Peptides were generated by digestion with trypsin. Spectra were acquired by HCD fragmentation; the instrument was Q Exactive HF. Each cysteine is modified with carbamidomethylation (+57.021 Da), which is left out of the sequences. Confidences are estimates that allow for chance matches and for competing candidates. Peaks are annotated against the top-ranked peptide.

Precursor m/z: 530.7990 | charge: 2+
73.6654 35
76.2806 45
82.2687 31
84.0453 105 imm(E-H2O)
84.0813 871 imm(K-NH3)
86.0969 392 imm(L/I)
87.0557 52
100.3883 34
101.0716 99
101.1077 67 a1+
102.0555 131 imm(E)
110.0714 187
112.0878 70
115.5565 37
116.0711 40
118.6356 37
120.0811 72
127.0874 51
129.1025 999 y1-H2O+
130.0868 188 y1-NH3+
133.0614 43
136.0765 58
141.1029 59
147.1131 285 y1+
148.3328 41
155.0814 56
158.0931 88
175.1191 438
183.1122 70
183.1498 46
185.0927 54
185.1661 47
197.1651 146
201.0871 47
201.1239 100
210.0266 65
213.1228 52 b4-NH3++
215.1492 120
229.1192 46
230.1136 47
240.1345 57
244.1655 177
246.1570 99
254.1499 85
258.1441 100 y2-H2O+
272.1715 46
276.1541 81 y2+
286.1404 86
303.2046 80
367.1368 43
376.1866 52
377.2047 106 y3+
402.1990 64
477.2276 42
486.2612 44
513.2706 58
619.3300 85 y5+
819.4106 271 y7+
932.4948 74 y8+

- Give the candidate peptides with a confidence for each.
  KIAELETEK
Confidence: 99%
Also possible: nothing close

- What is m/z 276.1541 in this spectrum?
  That peak, m/z 276.1541, is y2+: the last 2 residues (EK), charge 1+.

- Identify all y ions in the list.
  y1, y2, y3, y5, y7 and y8.

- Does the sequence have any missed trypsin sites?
  The enzyme failed to cut after K1, giving a count of 1.